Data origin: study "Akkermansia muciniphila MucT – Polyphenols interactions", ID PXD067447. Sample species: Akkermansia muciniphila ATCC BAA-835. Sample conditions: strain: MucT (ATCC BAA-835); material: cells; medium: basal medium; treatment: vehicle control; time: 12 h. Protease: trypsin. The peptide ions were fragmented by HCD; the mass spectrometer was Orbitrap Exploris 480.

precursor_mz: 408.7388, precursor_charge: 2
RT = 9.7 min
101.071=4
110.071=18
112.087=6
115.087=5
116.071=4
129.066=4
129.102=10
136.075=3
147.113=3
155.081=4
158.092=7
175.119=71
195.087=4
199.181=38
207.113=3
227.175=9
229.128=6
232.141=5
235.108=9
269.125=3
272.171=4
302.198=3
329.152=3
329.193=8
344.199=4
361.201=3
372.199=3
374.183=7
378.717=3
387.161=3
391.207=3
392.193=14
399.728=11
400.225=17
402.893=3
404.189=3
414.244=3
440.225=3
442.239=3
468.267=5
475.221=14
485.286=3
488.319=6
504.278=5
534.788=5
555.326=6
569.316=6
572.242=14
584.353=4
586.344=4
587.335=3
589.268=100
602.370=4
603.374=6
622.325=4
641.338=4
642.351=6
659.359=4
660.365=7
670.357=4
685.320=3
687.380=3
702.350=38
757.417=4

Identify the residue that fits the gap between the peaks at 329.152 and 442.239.
For a gap of 113.087, the match is leucine or isoleucine (L/I), with residue mass 113.084.

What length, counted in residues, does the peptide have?
It contains 7 residues.

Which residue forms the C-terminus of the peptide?
Arginine [R].

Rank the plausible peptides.
RGDLISR
Confidence: fairly confident, 90%

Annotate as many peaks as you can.
175.119 y1, 400.225 p-NH3++, 399.728 p-H2O++, 660.365 y6, 158.092 y1-NH3, 642.351 b6, 555.326 b5, 488.319 y4, 112.087 Imm-R-NH3, 329.152 b3, 442.239 b4, 414.244 a4
Further peaks fit a co-eluting peptide: ILNANDR (2+, m/z 408.22): 227.175 b2, 404.189 y3, 475.221 y4, 589.268 y5, 702.350 y6